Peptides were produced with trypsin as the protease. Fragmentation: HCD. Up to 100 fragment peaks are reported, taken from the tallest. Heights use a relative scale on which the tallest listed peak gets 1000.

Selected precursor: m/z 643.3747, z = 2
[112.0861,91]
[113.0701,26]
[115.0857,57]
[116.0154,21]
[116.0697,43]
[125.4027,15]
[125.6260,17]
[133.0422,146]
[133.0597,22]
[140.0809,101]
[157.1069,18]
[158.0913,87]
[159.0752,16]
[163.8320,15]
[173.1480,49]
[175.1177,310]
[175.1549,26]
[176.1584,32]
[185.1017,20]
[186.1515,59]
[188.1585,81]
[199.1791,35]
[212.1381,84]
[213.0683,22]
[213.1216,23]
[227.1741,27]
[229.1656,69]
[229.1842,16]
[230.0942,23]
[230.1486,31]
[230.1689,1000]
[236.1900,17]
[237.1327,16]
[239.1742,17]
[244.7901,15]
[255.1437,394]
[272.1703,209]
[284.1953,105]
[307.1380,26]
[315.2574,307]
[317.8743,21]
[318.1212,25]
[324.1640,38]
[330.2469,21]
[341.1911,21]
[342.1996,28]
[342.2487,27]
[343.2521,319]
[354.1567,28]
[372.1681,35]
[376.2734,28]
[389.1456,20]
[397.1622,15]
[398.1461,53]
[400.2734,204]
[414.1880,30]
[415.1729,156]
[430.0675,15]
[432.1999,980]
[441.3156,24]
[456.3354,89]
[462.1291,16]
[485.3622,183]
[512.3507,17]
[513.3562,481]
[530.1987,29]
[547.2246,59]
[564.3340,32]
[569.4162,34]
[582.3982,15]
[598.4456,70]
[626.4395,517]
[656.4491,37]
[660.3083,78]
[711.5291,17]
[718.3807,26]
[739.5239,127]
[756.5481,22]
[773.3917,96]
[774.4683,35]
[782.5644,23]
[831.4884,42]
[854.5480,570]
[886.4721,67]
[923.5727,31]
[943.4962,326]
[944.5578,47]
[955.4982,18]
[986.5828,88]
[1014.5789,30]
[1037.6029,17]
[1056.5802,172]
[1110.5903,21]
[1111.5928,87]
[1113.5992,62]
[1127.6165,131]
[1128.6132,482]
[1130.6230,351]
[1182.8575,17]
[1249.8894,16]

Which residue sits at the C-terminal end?
The residue is arginine (R).

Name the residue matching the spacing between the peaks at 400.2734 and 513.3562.
The residue matching the gap of 113.0828 is leucine or isoleucine (L/I), residue mass 113.0841.

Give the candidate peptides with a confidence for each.
(tmt)-LGLLLDC(cam)PR - confident, 99%

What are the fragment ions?
- 230.1689: whole tag
- 432.1999: y3
- 854.5480: b6
- 626.4395: b4
- 513.3562: b3
- 255.1437: y2-NH3
- 943.4962: y8
- 343.2521: b1
- 175.1177: y1
- 315.2574: a1
- 272.1703: y2
- 400.2734: b2
- 485.3622: a3
- 415.1729: y3-NH3
- 133.0422: C(cam) immonium
- 739.5239: b5
- 284.1953: internal GLL
- 773.3917: y6
- 112.0861: R-NH3 immonium
- 986.5828: a7
- 158.0913: y1-NH3
- 660.3083: y5
- 598.4456: a4
- 886.4721: y7
- 547.2246: y4
- 199.1791: internal LL-CO
- 1014.5789: b7
- 414.1880: y3-H2O
- 530.1987: y4-NH3
- 342.1996: internal LLD
- 227.1741: internal LL
- 389.1456: internal LDC(cam)
- 157.1069: y1-H2O
- 711.5291: a5

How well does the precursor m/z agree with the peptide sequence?
Compared with the calculated m/z (643.3786), the error amounts to -6.1 ppm.

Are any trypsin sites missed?
Count: 0.

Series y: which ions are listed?
y1, y2, y3, y4, y5, y6, y7 and y8.